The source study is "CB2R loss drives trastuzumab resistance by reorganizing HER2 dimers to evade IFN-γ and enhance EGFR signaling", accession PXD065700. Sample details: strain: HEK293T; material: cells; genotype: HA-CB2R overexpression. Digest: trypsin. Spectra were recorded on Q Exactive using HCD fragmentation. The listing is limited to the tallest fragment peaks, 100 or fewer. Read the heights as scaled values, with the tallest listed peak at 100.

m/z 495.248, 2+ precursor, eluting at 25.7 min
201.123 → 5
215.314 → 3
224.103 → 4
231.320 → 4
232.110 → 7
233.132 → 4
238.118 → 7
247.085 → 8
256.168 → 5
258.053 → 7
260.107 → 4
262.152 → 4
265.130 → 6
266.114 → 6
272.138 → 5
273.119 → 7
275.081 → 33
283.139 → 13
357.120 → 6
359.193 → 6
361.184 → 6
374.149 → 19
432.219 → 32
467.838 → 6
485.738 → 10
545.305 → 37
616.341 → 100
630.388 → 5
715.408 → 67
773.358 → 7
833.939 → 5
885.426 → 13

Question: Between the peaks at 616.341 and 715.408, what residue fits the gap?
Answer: For a gap of 99.067, the match is valine (V), with residue mass 99.068.

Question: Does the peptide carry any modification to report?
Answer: Reportable modification: yes; carbamidomethylation on C2.

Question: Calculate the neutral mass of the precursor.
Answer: Mass (neutral) 988.481 Da, computed as (m/z − 1.00728) × 2.

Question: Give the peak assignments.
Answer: int(C[Carbamidomethyl]V-CO) 232.110, a2+ 247.085, int(AIA) 256.168, b2-NH3+ 258.053, int(C[Carbamidomethyl]V) 260.107, y2-H2O+ 272.138, y2-NH3+ 273.119, b2+ 275.081, b3-NH3+ 357.120, y3+ 361.184, b3+ 374.149, y4+ 432.219, y5+ 545.305, y6+ 616.341, y7+ 715.408

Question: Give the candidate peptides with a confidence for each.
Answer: NC[Carbamidomethyl]VAIAADR
Estimated confidence: confident

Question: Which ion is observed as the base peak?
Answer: The m/z 616.341 peak is y6+, meaning the last 6 residues (AIAADR), charge 1+.

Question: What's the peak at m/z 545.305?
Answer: The signal at m/z 545.305 is annotated y5+: the last 5 residues (IAADR), charge 1+.

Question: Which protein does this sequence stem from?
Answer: Proteasome subunit beta type-3 (PSMB3, P49720), residues 18 to 26.

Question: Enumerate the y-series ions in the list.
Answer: y3, y4, y5, y6 and y7.